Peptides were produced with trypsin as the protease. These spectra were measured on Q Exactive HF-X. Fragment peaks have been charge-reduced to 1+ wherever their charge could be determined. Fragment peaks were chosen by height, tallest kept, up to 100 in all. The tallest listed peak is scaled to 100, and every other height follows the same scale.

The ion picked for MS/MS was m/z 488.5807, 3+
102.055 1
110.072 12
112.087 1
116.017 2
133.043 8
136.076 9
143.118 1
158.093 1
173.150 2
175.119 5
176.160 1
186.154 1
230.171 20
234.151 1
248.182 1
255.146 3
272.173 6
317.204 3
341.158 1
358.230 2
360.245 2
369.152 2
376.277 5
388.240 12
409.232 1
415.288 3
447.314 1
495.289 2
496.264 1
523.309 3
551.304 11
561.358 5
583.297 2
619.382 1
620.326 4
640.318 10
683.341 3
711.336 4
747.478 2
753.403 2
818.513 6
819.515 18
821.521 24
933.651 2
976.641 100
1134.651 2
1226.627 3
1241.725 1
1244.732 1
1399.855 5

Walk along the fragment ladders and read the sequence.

From precursor m/z 488.5807 and charge 3+, the neutral mass comes to 1462.720 Da.

From the C-terminus, the y series, with water plus one proton (19.018) as its origin:
y1 175.119: +156.101 = R
y2 272.173: +97.054 = P
y3 409.232: +137.059 = H
y4 496.264: +87.032 = S
y5 583.297: +87.033 = S
y6 640.318: +57.021 = G
y7 753.403: +113.085 = L/I
Gap between the last y ion and the whole peptide (MH+): 710.32 = a gap, left open

b ions, from the N-terminus, starting at a proton (1.007):
b1 317.204: +316.197 = S with the terminal +229.16
b2 388.240: +71.036 = A
b3 551.304: +163.064 = Y
b4 711.336: +160.032 = C(+57.02)

Matched to (+229.16)-SAYC(+57.02)LGSSHPR, 1462.719 Da calc. The ladders do not distinguish L from I.

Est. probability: 99%
Interpreted peaks:
m/z 230.171: intact tag
m/z 110.072: imm(H)
m/z 388.240: b2
m/z 551.304: b3
m/z 640.318: y6
m/z 136.076: imm(Y)
m/z 133.043: imm(C(cam))
m/z 272.173: y2
m/z 175.119: y1
m/z 711.336: b4
m/z 523.309: a3
m/z 255.146: y2-NH3
m/z 317.204: b1
m/z 683.341: a4
m/z 753.403: y7
m/z 583.297: y5
m/z 360.245: a2
m/z 369.152: int(GSSH)
m/z 496.264: y4
m/z 158.093: y1-NH3
m/z 409.232: y3
m/z 112.087: imm(R-NH3)